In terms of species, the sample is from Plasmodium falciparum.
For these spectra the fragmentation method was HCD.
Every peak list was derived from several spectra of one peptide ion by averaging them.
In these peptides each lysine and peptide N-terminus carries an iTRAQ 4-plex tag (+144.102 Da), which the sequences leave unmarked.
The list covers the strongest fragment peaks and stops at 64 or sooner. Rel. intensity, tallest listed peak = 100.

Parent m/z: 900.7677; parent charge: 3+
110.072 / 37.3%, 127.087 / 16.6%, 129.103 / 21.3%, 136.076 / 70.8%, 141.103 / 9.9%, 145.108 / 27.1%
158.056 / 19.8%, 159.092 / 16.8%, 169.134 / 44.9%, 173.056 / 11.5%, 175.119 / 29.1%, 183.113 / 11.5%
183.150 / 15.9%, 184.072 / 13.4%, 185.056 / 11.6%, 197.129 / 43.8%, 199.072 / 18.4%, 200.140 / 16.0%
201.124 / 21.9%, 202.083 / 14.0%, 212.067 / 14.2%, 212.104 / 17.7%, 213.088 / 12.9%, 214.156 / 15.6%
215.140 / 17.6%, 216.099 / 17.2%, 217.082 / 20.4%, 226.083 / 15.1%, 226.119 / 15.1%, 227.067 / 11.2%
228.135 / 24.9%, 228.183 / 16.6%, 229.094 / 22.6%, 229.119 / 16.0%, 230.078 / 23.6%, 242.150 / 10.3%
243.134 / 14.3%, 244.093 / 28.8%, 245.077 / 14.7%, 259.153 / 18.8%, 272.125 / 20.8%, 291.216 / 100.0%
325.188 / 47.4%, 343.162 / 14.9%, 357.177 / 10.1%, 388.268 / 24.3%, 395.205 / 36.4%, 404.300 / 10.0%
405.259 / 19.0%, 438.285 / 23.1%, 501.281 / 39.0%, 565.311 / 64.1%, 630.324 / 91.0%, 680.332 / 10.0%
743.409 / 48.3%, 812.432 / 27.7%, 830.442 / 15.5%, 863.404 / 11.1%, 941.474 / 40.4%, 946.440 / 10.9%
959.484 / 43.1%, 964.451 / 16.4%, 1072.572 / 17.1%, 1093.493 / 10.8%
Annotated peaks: y1 +R at 175.119, y3 +GY at 395.205, y5 +GI at 565.311, b1 +N at 259.153, b3 +LE at 501.281, b4 +E at 630.324, b5 +I at 743.409, b6 +S at 830.442, b7 +E at 959.484, b8 +I at 1072.572, y8-H3PO4 at 863.404, y9-H3PO4 at 964.451, y10-H3PO4 at 1093.493, b6-H2O at 812.432, b7-H2O at 941.474, internal GIG at 228.135, internal PVQ at 325.188, internal DGIG at 343.162, immonium Y at 136.076, tag ion at 145.108
Call: NLEEISEIPVQLETS(ph)NDGIGYR
Confidence in the match: 0.90
Other contenders: NLEEISEIPVQLET(ph)SNDGIGYR 0.10
The peaks do not settle the modification site.
Mods: phosphorylation on S15 | Monoisotopic mass: 2699.2813 Da | Matched intensity: 44% | Cleavages seen: 10 of 21 | Protein: High molecular weight rhoptry protein 3 (RhopH3, Q8I395) | Residues the ladder does not order: L2-E3, P9-D17, G18-I19, G20-Y21